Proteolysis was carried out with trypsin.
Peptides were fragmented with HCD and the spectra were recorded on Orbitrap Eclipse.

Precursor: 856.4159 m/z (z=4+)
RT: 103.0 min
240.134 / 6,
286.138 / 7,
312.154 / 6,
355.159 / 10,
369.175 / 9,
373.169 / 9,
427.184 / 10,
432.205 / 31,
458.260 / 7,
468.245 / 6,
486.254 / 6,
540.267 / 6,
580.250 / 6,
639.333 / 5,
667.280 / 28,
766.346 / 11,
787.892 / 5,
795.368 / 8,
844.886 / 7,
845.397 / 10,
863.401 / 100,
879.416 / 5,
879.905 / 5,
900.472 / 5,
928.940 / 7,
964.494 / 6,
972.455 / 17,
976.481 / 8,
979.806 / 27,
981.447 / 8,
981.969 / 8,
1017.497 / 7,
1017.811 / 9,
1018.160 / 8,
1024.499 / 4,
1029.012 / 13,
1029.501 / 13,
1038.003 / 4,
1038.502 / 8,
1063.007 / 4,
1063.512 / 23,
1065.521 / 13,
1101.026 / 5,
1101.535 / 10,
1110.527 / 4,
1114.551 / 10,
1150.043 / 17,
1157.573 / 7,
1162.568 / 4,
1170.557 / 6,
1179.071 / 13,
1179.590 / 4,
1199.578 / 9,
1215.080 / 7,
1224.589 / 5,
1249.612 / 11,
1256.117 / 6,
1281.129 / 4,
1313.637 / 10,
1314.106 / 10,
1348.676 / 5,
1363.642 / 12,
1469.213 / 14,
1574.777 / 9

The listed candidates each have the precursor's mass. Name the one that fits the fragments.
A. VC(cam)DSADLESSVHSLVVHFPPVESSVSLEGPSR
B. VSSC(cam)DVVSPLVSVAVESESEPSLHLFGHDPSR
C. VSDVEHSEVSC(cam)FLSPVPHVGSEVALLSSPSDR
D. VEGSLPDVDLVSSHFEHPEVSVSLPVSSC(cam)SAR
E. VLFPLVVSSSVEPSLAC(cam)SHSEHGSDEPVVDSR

Answer: D

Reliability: near certain, 99%
Fragment assignments: y5 at 580.250, y6 +S at 667.280, y7 +V at 766.346, y8 +P at 863.401, y8++ at 432.205, y9 +L at 976.481, y10 +S at 1063.512, y11 +V at 1162.568, y12 +S at 1249.612, y13 +V at 1348.676, y15 +PE at 1574.777, y15++ at 787.892, y19++ at 1063.007, y21++ +SS at 1150.043, y22++ +V at 1199.578, y23++ +L at 1256.117, y24++ +D at 1313.637, y27++ +PDV at 1469.213, y27+++ at 979.806, y28+++ +L at 1017.497, y30+++ +GS at 1065.521, b3 +VEG at 286.138, b4 +S at 373.169, b5 +L at 486.254, b19++ at 1038.003, y8-H2O at 845.397, b4-H2O at 355.159, b5-H2O at 468.245, b23-H2O++ at 1215.080, a5 at 458.260, int. PDV at 312.154, int. PDVD at 427.184, int. PDVDL at 540.267, int. PDVDLV at 639.333, b19++ iso1 at 1038.502